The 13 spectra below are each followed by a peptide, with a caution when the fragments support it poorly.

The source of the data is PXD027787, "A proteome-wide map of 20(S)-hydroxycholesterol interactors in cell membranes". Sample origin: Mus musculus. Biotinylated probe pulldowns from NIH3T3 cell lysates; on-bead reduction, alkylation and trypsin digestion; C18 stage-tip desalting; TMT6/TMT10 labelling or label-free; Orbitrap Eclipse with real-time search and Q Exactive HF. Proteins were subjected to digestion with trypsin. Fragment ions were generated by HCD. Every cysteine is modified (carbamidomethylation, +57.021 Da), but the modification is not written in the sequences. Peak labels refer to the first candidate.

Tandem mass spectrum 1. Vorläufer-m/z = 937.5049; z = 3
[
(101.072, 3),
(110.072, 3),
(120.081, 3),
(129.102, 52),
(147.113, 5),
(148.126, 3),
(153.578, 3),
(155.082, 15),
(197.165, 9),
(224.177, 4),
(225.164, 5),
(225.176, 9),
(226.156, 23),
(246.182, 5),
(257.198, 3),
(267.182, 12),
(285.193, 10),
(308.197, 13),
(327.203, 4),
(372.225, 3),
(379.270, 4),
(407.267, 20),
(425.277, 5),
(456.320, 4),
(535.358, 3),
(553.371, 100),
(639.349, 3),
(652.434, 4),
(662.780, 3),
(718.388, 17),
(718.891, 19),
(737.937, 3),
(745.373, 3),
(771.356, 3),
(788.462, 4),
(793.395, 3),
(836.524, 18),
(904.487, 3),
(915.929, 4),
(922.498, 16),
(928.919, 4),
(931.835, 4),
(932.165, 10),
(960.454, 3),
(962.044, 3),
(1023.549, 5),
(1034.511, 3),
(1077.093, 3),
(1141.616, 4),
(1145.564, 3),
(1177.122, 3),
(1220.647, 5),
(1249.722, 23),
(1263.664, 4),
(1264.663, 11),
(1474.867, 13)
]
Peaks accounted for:
147.113  y1
246.182  y2
456.320  y4
553.371  y5
652.434  y6
836.524  y8
1249.722  y12
1474.867  y14
737.937  y14^2+
788.462  y15^2+
1263.664  y24^2+
285.193  b2
372.225  b3
129.102  y1-H2O
267.182  b2-H2O
771.356  b7-NH3
257.198  a2
931.835  precursor-NH3^3+
226.156  int. PK
308.197  int. PPL
327.203  int. TPK
407.267  int. VPPL
639.349  int. PKPSQT
101.072  Imm-Q
120.081  Imm-F
932.165  precursor-NH3^3+ isotope
Candidates, best first: {"[+43.0058]-KLSSAEETAFQTPKPSQTPSVPPLVK": "less likely, 25%", "K[+43.0058]LSSAEETAFQTPKPSQTPSVPPLVK": "less likely, 5%", "none of these": "more likely than not, 70%"}

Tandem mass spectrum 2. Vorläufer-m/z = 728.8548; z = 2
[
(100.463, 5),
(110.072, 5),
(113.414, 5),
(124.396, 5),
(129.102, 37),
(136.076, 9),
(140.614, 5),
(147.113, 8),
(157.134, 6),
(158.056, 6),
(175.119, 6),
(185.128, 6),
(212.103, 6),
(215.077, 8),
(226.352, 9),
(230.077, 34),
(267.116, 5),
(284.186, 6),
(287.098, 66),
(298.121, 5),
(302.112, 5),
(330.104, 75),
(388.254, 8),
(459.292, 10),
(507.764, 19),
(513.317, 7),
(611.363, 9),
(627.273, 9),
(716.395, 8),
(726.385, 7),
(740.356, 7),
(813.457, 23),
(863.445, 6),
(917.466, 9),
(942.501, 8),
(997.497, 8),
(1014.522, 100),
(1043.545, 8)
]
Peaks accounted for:
147.113  y1
388.254  y3
459.292  y4
716.395  y6
917.466  y8
1014.522  y9
507.764  y9^2+
158.056  b2
215.077  b3
330.104  b4
129.102  y1-H2O
997.497  y9-NH3
302.112  a4
157.134  int. AL-CO
185.128  int. AL
212.103  int. PN
230.077  int. GGD
627.273  int. PNSQEA
Candidates, best first: {"[+43.0058]-GGGDLPNSQEALQK": "highly likely, 85%", "none of these": "less likely, 15%"}
Explained intensity: 64%
Source protein: Putative hydrolase DDAH2 (Ddah2, Q99LD8)

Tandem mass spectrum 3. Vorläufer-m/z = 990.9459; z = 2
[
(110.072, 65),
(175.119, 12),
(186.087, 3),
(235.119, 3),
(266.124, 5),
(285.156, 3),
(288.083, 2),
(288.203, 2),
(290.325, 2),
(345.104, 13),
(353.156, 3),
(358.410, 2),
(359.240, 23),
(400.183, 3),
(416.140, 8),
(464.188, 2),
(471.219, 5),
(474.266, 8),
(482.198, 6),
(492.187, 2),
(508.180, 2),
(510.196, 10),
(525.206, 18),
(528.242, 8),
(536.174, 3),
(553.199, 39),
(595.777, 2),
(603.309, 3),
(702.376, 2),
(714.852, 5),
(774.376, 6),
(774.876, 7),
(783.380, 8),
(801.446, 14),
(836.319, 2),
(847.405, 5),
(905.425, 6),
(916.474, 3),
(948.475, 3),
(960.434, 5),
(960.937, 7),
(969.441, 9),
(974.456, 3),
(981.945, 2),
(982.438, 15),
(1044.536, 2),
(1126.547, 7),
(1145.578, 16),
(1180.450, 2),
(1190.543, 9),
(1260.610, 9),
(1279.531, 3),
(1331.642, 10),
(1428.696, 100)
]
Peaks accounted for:
175.119  y1
288.203  y2
359.240  y3
474.266  y4
603.309  y5
702.376  y6
801.446  y7
916.474  y8
1044.536  y9
1145.578  y10
1260.610  y11
1331.642  y12
1428.696  y13
714.852  y13^2+
783.380  y14^2+
847.405  y16^2+
288.083  b2
345.104  b3
416.140  b4
553.199  b5
836.319  b8
1180.450  b11
774.376  y14-H2O^2+
525.206  a5
981.945  precursor-H2O^2+
982.438  precursor-NH3^2+
235.119  int. HP
266.124  int. GAH
110.072  Imm-H
774.876  y14-H2O^2+ isotope
Candidates, best first: {"[+43.0058]-EDGAHPADTQDVVEDALR": "highly likely, 90%"}
Explained intensity: 79%
Source protein: Thioredoxin-related transmembrane protein 4 (Tmx4, Q8C0L0)

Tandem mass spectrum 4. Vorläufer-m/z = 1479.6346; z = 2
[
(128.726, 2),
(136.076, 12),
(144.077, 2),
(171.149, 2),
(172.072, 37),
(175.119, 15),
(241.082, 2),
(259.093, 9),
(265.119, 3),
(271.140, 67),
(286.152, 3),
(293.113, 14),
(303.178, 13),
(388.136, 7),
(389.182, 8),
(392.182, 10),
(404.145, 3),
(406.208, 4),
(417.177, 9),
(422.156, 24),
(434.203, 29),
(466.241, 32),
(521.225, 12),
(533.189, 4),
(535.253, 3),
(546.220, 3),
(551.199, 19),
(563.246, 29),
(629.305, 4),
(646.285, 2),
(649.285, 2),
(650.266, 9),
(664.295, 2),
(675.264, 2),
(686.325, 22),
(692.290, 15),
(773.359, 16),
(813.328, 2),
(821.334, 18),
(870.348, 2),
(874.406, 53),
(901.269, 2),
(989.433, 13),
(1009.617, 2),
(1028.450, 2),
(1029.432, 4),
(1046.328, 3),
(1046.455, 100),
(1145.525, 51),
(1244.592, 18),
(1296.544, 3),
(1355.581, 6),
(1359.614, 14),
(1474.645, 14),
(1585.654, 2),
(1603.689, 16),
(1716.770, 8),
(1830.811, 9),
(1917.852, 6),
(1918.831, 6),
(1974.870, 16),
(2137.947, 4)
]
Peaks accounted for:
175.119  y1
303.178  y2
466.241  y3
629.305  y4
686.325  y5
773.359  y6
874.406  y7
989.433  y8
1046.455  y9
1145.525  y10
1244.592  y11
1359.614  y12
1474.645  y13
1603.689  y14
1716.770  y15
1830.811  y16
1917.852  y17
1974.870  y18
2137.947  y19
172.072  b1
271.140  b2
434.203  b3
563.246  b4
692.290  b5
821.334  b6
1355.581  b11
286.152  y2-NH3
1028.450  y9-H2O
1029.432  y9-NH3
417.177  b3-NH3
546.220  b4-NH3
675.264  b5-NH3
144.077  a1
406.208  a3
535.253  a4
664.295  a5
241.082  int. EE-H2O
259.093  int. EE
265.119  int. YE-CO
293.113  int. YE
388.136  int. EEE
392.182  int. VYE
404.145  int. YEE-H2O
422.156  int. YEE
521.225  int. VYEE
551.199  int. YEEE
136.076  Imm-Y
Candidates, best first: {"[+43.0058]-QVYEEEYGSNLEDDVVGDTSGYYQR": "highly likely, 90%"}
Explained intensity: 94%
Source protein: Annexin A5 (Anxa5, P48036)

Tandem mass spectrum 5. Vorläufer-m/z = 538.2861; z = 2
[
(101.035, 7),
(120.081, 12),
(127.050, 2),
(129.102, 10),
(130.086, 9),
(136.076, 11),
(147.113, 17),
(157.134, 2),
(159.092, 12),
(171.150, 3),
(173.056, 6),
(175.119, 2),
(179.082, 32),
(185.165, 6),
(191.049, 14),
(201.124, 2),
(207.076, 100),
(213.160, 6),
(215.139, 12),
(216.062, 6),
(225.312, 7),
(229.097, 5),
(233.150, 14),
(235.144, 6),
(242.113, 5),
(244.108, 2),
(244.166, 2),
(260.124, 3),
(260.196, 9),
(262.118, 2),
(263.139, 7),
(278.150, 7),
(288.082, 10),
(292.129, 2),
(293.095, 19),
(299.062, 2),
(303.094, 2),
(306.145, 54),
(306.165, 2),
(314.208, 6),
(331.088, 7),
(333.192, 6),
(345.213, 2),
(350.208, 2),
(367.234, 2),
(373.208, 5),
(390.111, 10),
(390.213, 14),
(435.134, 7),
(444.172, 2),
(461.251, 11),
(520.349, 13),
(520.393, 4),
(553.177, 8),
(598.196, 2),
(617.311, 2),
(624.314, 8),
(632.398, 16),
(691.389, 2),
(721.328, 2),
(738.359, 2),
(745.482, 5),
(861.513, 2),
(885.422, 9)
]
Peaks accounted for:
147.113  y1
260.196  y2
632.398  y6
745.482  y7
101.035  b1
216.062  b2
331.088  b3
444.172  b4
129.102  y1-H2O
130.086  y1-NH3
303.094  a3
Candidates, best first: {"[+43.0058]-GDDLSTAILK": "less likely, 35%", "none of these": "more likely than not, 65%"}

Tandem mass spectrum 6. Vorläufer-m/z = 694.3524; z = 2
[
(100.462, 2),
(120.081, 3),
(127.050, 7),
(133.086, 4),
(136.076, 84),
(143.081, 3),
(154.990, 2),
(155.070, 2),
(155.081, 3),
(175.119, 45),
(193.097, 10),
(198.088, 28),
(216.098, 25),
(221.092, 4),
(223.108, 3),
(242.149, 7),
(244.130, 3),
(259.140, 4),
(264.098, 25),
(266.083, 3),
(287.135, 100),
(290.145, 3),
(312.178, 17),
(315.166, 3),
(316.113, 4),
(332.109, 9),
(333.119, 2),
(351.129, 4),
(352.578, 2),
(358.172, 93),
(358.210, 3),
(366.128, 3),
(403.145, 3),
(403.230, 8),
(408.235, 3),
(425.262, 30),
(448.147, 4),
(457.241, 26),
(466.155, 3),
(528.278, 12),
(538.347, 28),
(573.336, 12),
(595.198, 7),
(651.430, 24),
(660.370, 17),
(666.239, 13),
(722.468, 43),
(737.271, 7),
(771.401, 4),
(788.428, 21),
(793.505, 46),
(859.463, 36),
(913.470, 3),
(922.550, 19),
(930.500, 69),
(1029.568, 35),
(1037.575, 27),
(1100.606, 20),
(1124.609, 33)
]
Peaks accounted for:
175.119  y1
312.178  y2
425.262  y3
538.347  y4
651.430  y5
722.468  y6
793.505  y7
922.550  y8
1037.575  y9
1124.609  y10
264.098  b2
351.129  b3
466.155  b4
595.198  b5
666.239  b6
737.271  b7
408.235  y3-NH3
333.119  b3-H2O
448.147  b4-H2O
143.081  int. AA
316.113  int. DEA
332.109  int. SDE
366.128  int. YSD
403.145  int. SDEA
136.076  Imm-Y
Candidates, best first: {"[+43.0058]-GYSDEAALILHR": "highly likely, 85%", "none of these": "less likely, 15%"}
Explained intensity: 46%
Source protein: Alpha-mannosidase 2 (Man2a1, P27046)

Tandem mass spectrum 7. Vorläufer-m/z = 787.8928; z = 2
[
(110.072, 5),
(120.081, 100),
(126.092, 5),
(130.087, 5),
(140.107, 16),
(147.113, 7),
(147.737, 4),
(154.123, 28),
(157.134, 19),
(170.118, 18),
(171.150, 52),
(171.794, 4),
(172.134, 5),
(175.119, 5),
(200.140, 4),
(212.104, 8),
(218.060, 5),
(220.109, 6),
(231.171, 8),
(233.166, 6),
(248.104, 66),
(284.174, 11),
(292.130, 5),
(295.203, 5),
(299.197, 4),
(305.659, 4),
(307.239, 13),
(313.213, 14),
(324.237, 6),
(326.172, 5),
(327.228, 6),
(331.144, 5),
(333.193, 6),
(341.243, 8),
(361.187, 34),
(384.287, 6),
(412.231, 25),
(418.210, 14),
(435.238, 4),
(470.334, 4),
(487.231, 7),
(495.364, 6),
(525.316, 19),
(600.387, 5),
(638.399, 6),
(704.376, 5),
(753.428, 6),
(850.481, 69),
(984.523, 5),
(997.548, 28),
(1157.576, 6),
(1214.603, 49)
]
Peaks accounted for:
147.113  y1
284.174  y2
412.231  y4
525.316  y5
638.399  y6
753.428  y7
850.481  y8
997.548  y9
1157.576  y10
1214.603  y11
248.104  b2
361.187  b3
418.210  b4
130.087  y1-NH3
220.109  a2
333.193  a3
218.060  int. GC
326.172  int. PDI
331.144  int. LGC
110.072  Imm-H
120.081  Imm-F
Candidates, best first: {"[+43.0058]-GFLGCFPDIIGAHK": "highly likely, 85%", "none of these": "less likely, 15%"}
Explained intensity: 62%
Source protein: Sorting nexin-9 (Snx9, Q91VH2)

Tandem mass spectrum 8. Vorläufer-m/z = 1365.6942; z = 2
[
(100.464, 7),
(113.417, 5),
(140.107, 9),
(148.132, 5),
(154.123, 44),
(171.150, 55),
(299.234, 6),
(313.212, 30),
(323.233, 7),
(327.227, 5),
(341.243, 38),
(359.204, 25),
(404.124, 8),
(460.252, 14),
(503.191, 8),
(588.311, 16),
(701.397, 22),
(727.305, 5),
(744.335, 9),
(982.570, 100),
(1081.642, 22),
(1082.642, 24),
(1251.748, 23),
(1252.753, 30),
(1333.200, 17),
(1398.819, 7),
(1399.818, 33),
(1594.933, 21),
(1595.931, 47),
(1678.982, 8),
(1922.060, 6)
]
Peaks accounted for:
359.204  y3
460.252  y4
588.311  y5
701.397  y6
982.570  y9
1081.642  y10
1251.748  y12
1398.819  y13
1594.933  y15
744.335  b6
727.305  b6-NH3
404.124  int. CEN
503.191  int. CENV
1082.642  y10 isotope
1252.753  y12 isotope
1399.818  y13 isotope
1595.931  y15 isotope
Candidates, best first: {"LQCENVQDM[+15.9949]PVFGIVPAIIQTPSR selected as M+2": "highly likely, 90%"}
Explained intensity: 63%
Source protein: Disintegrin and metalloproteinase domain-containing protein 9 (Adam9, Q61072)

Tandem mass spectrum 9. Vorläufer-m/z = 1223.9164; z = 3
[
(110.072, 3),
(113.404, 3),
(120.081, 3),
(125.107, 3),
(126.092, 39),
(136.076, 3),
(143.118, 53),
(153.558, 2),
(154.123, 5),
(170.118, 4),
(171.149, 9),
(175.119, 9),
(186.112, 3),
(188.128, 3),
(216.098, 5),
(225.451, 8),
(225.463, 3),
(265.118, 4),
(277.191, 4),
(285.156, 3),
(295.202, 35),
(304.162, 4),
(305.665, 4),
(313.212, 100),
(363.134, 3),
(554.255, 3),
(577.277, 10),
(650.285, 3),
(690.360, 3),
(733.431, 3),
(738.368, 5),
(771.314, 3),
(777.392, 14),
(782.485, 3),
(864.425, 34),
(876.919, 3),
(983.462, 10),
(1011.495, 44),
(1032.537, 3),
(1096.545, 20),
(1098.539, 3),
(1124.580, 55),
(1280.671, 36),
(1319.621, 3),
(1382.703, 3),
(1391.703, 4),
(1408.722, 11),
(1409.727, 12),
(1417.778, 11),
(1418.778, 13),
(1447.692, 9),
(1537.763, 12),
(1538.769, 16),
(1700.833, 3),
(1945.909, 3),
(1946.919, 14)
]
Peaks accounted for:
175.119  y1
304.162  y2
577.277  y4
690.360  y5
777.392  y6
864.425  y7
1011.495  y8
1124.580  y9
1280.671  y11
1408.722  y12
1537.763  y13
1700.833  y14
216.098  b3
363.134  b4
650.285  b7
983.462  b10
1096.545  b11
1391.703  y12-NH3
265.118  int. TY
285.156  int. QGV
110.072  Imm-H
120.081  Imm-F
136.076  Imm-Y
1409.727  y12 isotope
1538.769  y13 isotope
Candidates, best first: {"TGGM[+15.9949]SVTPHVLPDDSQLDTYEQGVLFSSLCLER selected as M+2": "almost certain, 98%"}
Explained intensity: 47%
Source protein: Presequence protease, mitochondrial (Pitrm1, Q8K411)

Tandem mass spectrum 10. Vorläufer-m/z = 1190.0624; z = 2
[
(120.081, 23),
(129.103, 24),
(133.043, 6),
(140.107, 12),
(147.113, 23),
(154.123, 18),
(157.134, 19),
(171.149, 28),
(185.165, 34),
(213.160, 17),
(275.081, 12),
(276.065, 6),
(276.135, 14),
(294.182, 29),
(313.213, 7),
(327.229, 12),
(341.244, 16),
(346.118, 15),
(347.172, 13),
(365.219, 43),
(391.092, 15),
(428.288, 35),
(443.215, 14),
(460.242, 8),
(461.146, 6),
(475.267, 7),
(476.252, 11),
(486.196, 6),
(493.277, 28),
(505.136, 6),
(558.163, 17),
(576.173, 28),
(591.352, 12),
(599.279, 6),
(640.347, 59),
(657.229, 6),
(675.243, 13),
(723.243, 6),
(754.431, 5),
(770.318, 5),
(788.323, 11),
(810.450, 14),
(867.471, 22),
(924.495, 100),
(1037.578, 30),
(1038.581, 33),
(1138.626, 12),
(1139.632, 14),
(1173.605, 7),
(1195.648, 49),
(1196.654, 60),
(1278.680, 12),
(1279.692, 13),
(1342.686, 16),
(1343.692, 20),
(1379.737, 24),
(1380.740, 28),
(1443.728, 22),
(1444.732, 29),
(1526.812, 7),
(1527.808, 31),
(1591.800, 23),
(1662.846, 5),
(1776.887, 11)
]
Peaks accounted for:
147.113  y1
294.182  y2
365.219  y3
493.277  y4
640.347  y5
810.450  y7
867.471  y8
924.495  y9
1037.578  y10
1138.626  y11
1195.648  y12
1342.686  y13
1443.728  y14
213.160  b2
443.215  b4
788.323  b8
129.103  y1-H2O
475.267  y4-H2O
476.252  y4-NH3
1278.680  y13-CH4SO
1379.737  y14-CH4SO
770.318  b8-H2O
185.165  a2
275.081  int. CGG
276.065  int. DC
276.135  int. FQ
346.118  int. CGGA
347.172  int. FQA
391.092  int. DDC
120.081  Imm-F
133.043  Imm-C(cam)
1038.581  y10 isotope
1139.632  y11 isotope
1196.654  y12 isotope
1279.692  y13-CH4SO isotope
1343.692  y13 isotope
1380.740  y14-CH4SO isotope
1444.732  y14 isotope
Candidates, best first: {"IVDDCGGAFTM[+15.9949]GTIGGGIFQAFK selected as M+1": "almost certain, 99%"}
Explained intensity: 72%
Source protein: Mitochondrial import inner membrane translocase subunit Tim17-A (Timm17a, Q9Z0V8)

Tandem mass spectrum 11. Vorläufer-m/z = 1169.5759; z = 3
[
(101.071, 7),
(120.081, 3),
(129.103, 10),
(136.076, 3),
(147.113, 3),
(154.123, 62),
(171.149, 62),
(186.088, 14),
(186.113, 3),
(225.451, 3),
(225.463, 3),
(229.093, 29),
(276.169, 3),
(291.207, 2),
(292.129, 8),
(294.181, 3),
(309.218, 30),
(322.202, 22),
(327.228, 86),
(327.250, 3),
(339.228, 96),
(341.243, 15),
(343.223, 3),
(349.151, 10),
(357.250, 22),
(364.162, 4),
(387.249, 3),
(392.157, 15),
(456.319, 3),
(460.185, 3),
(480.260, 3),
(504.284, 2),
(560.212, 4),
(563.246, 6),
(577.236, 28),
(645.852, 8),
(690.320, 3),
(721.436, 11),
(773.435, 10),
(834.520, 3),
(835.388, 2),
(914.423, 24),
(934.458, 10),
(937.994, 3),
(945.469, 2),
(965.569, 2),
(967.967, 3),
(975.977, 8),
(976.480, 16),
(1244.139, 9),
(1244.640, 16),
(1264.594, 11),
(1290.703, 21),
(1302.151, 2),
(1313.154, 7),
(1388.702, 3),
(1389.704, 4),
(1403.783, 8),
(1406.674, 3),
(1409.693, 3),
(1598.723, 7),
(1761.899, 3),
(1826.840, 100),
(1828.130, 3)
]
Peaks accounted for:
147.113  y1
357.250  y3
456.319  y4
721.436  y6
834.520  y7
965.569  y8
1290.703  y11
645.852  y11^2+
1403.783  y12
1761.899  y15
937.994  y16^2+
1244.139  y22^2+
229.093  b2
392.157  b3
577.236  b5
690.320  b6
129.103  y1-H2O
560.212  b5-NH3
364.162  a3
349.151  int. YQG
101.071  Imm-Q
136.076  Imm-Y
1244.640  y22^2+ isotope
Candidates, best first: {"[+43.0058]-GQYQGLSQDPNSLSNLDQDLPNNMIHQVPIK": "more likely than not, 70%", "none of these": "less likely, 30%"}

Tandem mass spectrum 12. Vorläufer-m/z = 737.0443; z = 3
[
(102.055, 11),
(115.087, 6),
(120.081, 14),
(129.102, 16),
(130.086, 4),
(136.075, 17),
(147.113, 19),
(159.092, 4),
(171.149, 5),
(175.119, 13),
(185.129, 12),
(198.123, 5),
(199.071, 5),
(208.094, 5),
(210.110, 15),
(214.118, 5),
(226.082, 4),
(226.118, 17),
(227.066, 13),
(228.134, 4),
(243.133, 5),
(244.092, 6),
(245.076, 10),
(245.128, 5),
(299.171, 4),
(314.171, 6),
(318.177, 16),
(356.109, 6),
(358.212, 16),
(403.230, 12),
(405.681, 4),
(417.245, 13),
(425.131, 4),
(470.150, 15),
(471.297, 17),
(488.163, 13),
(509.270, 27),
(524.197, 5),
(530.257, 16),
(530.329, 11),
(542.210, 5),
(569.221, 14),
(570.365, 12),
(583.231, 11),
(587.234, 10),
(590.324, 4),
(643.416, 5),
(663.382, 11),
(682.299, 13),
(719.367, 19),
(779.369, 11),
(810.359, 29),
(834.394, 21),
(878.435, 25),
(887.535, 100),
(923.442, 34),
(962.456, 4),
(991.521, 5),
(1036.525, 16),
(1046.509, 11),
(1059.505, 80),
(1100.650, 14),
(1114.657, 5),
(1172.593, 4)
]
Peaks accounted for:
175.119  y1
590.324  y6
719.367  y7
834.394  y8
962.456  y9
1059.505  y10
530.257  y10^2+
1172.593  y11
470.150  b4
583.231  b5
682.299  b6
810.359  b7
405.681  b7^2+
923.442  b8
1036.525  b9
102.055  Imm-E
Candidates, best first: {"DCHGLVQILIPQDESAASVR selected as M+1": "almost certain, 99%"}
Explained intensity: 34%
Source protein: Aspartate--tRNA ligase, mitochondrial (Dars2, Q8BIP0)

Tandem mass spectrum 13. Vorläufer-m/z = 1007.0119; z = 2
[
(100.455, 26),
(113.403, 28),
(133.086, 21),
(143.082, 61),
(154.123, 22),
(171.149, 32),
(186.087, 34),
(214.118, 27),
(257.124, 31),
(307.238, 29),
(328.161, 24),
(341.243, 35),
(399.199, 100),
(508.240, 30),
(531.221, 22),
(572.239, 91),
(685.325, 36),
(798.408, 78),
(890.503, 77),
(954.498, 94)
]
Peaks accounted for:
572.239  y4
685.325  y5
798.408  y6
954.498  y8
143.082  b1
214.118  b2
328.161  b3
399.199  b4
508.240  y4-CH4SO
890.503  y8-CH4SO
186.087  int. AN
257.124  int. ANA
Candidates, best first: {"[+43.0058]-VANAQSFNAIGVLIYM[+15.9949]DK": "about even, 40%", "none of these": "about even, 60%"}